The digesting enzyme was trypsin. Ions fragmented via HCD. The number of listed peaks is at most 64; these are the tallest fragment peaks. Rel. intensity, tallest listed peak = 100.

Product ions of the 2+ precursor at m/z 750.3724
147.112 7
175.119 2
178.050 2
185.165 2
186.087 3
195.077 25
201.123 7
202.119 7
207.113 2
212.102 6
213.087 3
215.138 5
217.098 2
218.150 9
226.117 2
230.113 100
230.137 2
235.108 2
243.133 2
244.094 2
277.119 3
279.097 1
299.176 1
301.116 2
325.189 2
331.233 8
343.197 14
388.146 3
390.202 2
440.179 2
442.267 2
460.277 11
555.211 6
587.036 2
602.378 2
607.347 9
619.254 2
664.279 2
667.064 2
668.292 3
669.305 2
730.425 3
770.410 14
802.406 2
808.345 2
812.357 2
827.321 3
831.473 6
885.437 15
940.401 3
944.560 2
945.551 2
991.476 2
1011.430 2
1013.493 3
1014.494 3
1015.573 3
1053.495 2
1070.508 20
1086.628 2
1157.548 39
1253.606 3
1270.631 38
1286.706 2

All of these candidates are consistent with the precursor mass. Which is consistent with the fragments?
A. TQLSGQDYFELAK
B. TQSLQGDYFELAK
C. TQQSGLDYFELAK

A fits best. The number of matched b and y ions is 13 for A, 10 for B and 9 for C.

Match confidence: 99%
Interpreted peaks:
  147.112 y1
  218.150 y2
  331.233 y3
  460.277 y4
  607.347 y5
  770.410 y6
  885.437 y7
  1013.493 y8
  1070.508 y9
  1157.548 y10
  1270.631 y11
  230.113 b2
  343.197 b3
  201.123 y2-NH3
  442.267 y4-H2O
  1053.495 y9-NH3
  1253.606 y11-NH3
  212.102 b2-H2O
  213.087 b2-NH3
  325.189 b3-H2O
  202.119 a2
  186.087 internal GQ
  215.138 internal EL-CO
  243.133 internal EL
  244.094 internal QD
  277.119 internal FE
  279.097 internal DY
  301.116 internal GQD
  388.146 internal SGQD
  390.202 internal FEL
  440.179 internal YFE
  555.211 internal DYFE
  1014.494 y8 iso1